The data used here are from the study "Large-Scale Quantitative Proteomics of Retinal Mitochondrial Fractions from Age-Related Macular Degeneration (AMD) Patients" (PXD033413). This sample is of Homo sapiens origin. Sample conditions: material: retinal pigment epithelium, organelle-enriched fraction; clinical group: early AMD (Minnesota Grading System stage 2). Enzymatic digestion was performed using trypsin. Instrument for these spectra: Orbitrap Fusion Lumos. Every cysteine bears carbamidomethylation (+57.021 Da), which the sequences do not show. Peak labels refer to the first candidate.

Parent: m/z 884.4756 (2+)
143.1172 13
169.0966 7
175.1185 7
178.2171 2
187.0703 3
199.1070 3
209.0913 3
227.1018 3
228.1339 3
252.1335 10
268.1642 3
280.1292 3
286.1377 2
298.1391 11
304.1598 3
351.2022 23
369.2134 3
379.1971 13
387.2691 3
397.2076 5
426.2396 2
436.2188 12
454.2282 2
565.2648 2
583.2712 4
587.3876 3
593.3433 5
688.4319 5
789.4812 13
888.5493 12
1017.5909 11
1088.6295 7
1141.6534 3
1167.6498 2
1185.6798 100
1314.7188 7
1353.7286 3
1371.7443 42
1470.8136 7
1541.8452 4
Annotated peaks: 175.1185 (y1 +R), 387.2691 (y3 +LV), 587.3876 (y5 +TV), 688.4319 (y6 +T), 789.4812 (y7 +T), 888.5493 (y8 +V), 1017.5909 (y9 +E), 1088.6295 (y10 +A), 1185.6798 (y11 +P), 593.3433 (y11(2+)), 1314.7188 (y12 +E), 1371.7443 (y13 +G), 1470.8136 (y14 +V), 1541.8452 (y15 +A), 227.1018 (b2 +EP), 298.1391 (b3 +A), 397.2076 (b4 +V), 454.2282 (b5 +G), 583.2712 (b6 +E), 1353.7286 (y13-H2O), 209.0913 (b2-H2O), 280.1292 (b3-H2O), 379.1971 (b4-H2O), 436.2188 (b5-H2O), 565.2648 (b6-H2O), 199.1070 (a2), 369.2134 (a4), 169.0966 (int PA), 187.0703 (int GE), 228.1339 (int AVG), 268.1642 (int PAV), 286.1377 (int VGE)
Candidate peptides:
1. EPAVGEPAEVTTTVLVR (99%)
PTMs: none | Chemical formula: C77H130N20O27 | Cleavages seen: 13 of 16 | Species: Homo sapiens | Residues the ladder does not order: E1-P2, T13-V14, L15-V16